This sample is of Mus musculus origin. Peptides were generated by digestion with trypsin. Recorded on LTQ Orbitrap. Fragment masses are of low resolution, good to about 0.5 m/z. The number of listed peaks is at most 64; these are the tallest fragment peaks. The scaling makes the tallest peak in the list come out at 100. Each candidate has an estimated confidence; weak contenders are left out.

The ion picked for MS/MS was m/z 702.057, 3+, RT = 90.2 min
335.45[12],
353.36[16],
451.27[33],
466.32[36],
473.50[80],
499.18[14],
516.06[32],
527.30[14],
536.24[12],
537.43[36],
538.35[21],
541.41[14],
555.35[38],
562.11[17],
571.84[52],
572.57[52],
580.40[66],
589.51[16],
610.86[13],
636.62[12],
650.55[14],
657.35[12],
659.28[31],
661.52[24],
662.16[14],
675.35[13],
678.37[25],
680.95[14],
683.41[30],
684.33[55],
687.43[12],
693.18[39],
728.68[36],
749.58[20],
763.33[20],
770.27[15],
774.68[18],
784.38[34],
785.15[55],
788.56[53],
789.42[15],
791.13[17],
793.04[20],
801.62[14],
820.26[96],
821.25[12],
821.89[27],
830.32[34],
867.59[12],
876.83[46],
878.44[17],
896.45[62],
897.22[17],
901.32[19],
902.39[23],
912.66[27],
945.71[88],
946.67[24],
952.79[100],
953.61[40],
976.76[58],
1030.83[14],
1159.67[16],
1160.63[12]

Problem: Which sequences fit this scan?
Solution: HPDEPVLLEEPVVLALAEK[+6.0201] (prob. 99%)

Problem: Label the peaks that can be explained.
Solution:
ion	m/z
y3	353.36
b8^2 or a4	451.27
y4	466.32
y9^2	473.50
b9^2	516.06
y5	537.43
b10^2	580.40
y6	650.55
b6-18	657.35
y12^2	659.28
b6	675.35
b12^2	678.37
y7	749.58
b14^2	784.38
b7	788.56
b7 13C	789.42
b15^2	820.26
b16-18^2	867.59
b16^2	876.83
y16^2	878.44
y9	945.71
y9 13C	946.67
b18^2	976.76
b10	1159.67
b10 13C	1160.63

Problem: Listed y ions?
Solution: y3, y4, y5, y6, y7, y9, y12 and y16.

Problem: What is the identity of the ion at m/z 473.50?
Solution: The peak at m/z 473.50 belongs to y9^2, i.e. the last 9 residues (PVVLALAEK), charge 2+.